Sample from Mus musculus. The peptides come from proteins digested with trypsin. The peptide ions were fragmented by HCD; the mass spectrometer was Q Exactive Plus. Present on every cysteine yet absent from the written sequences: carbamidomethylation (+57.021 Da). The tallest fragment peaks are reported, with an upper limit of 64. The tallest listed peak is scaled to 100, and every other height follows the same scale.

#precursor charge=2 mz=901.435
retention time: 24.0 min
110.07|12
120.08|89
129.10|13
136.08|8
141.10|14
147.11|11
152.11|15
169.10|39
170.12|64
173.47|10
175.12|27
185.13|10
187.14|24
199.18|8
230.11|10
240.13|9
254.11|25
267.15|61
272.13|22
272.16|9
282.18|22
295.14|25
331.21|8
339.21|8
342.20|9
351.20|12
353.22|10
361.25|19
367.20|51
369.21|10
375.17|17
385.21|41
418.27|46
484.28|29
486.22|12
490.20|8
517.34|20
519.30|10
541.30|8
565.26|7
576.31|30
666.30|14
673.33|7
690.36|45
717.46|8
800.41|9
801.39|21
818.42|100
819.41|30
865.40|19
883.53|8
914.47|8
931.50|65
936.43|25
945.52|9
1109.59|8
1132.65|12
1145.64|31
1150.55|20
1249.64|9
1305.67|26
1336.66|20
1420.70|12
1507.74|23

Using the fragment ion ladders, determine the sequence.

The precursor appears at m/z 901.435 with charge 2+; its neutral mass is 1800.855 Da.

y series, C-terminal residue first, counted from water plus a proton (19.018):
y1 175.12: +156.10 = R
y ion 331.21: +156.09 = a gap that could be R, or G + V
y ion 519.30: +188.09 = a gap that could be S + T
y ion 576.31: +57.01 = G
y ion 690.36: +114.05 = N
y ion 818.42: +128.06 = Q
y ion 931.50: +113.08 = L/I
y ion 1145.64: +214.14 = a gap that could be L/I + T
y ion 1305.67: +160.03 = C(+57.02)
y ion 1420.70: +115.03 = D
y ion 1507.74: +87.04 = S
End of the y ladder to MH+: 294.12 = a gap that could be F + F, or F + M(+15.99), or M + Y

What the steps support is <gap 294.12>SDC<gap 214.14>LQNG<gap 188.09><gap 156.09>R; they leave the rest open. L = Leu or Ile.

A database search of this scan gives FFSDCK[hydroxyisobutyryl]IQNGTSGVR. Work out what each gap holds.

FF weighs 294.137, for the gap of 294.12.
K[hydroxyisobutyryl] weighs 214.132, for the gap of 214.14.
TS weighs 188.080, for the gap of 188.09.
GV weighs 156.090, for the gap of 156.09.
The whole peptide comes to 1800.846 Da, against 1800.855 measured.

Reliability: 90%
Fragment assignments:
y8: 818.42
Imm-F: 120.08
y9: 931.50
a2: 267.15
y7: 690.36
y10: 1145.64
y6: 576.31
y1: 175.12
y11: 1305.67
b2: 295.14
y13: 1507.74
y8-NH3: 801.39
internal CK[hydroxyisobutyryl]: 375.17
y12: 1420.70
y5: 519.30
y8-H2O: 800.41
internal DCK[hydroxyisobutyryl]: 490.20
y9-NH3: 914.47
y3: 331.21
y7-NH3: 673.33